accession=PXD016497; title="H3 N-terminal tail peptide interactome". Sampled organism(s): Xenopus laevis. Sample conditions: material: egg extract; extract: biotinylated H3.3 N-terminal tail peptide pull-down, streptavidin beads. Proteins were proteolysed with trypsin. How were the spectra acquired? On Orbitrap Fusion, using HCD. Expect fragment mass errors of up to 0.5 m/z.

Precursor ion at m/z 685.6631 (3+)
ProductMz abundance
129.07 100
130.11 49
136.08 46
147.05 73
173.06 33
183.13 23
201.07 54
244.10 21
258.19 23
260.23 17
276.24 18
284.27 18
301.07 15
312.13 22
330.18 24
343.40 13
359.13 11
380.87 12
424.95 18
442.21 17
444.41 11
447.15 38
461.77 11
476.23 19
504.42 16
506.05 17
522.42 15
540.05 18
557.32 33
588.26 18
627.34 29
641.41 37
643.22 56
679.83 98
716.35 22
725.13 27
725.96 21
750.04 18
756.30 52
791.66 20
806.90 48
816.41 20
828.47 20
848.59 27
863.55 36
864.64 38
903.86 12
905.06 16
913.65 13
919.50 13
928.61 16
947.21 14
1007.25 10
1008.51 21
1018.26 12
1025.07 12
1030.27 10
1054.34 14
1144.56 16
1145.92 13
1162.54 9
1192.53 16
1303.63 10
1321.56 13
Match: EAELYKEALDHLCTYEK (confidence 99%)
Mods: none
Elemental formula: C91H139N21O31S
Monoisotopic mass: 2053.9667 Da
Intensity explained: 57%
Bonds covered: 12 of 16
Observed mass: 2053.967 Da
Residues whose order the peaks leave open: E1-A2, Y5-K6, A8-L9, T14-Y15
Ion assignments: {"y1-H2O": 129.07, "immonium Y": 136.08, "y1": 147.05, "a2": 173.06, "b2-H2O": 183.13, "b2": 201.07, "y2-H2O": 258.19, "y2": 276.24, "b3-H2O": 312.13, "b3": 330.18, "y7++": 447.15, "b13+++": 506.05, "y4 or b14+++": 540.05, "b11-H2O++": 641.41, "y5": 643.22, "p-H2O+++": 679.83, "b6-H2O or y12-H2O++": 716.35, "y6": 756.30, "y13++": 806.90, "y14++ or b7": 863.55, "y8": 1008.51, "b10-H2O": 1144.56, "b10": 1162.54, "y10": 1192.53, "y11": 1321.56}